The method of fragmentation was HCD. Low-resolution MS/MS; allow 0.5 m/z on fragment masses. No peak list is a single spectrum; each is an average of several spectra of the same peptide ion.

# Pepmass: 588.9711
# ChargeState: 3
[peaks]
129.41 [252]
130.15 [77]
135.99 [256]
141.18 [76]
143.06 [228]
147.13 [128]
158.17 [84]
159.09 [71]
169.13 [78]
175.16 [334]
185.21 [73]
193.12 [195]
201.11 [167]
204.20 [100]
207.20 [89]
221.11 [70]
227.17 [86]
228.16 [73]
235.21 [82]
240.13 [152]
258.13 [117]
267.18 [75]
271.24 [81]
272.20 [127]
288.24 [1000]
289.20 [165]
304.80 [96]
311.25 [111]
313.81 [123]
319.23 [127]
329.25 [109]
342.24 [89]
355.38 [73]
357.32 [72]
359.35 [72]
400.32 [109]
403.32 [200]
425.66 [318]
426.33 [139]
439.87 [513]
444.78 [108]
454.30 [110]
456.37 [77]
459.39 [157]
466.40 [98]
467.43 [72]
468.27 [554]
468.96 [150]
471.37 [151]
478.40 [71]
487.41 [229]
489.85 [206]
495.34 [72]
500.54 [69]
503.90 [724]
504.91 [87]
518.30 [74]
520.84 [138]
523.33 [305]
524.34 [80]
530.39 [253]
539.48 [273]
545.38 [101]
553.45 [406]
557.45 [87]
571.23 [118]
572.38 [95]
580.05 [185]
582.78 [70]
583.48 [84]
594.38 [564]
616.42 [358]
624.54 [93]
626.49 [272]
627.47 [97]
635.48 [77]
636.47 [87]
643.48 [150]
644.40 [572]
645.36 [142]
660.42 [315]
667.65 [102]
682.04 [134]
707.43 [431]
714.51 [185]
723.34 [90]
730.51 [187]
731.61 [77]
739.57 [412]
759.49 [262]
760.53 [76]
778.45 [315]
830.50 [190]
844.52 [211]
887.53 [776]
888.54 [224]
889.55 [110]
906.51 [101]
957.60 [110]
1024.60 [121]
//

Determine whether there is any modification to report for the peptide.
None to report.

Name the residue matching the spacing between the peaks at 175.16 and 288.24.
The interval measures 113.08 and matches leucine or isoleucine (L/I), residue mass 113.08.

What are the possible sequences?
REAVTSPHGAVAADDLR [0.99]

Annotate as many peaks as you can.
y1+ 175.16 | y2+ 288.24 | y3+ 403.32 | y4+ 518.30 | y6+ 660.42 | y7+ 759.49 | y8+ 830.50 | y9+ 887.53 | y10+ 1024.60 | b3+ 357.32 | b4+ 456.37 | b5+ 557.45 | b6+ 644.40 | b8++ 439.87 | b9++ 468.27 | b10++ 503.90 | b11++ 553.45 | b13++ 624.54 | b14++ 682.04 | b15++ 739.57 | y1-NH3+ 158.17 | y2-NH3+ 271.24 | b9-H2O++ 459.39 | b12-H2O++ 580.05 | a3+ 329.25 | b6+ isotope 645.36 | y7+ isotope 760.53 | y9+ isotope 888.54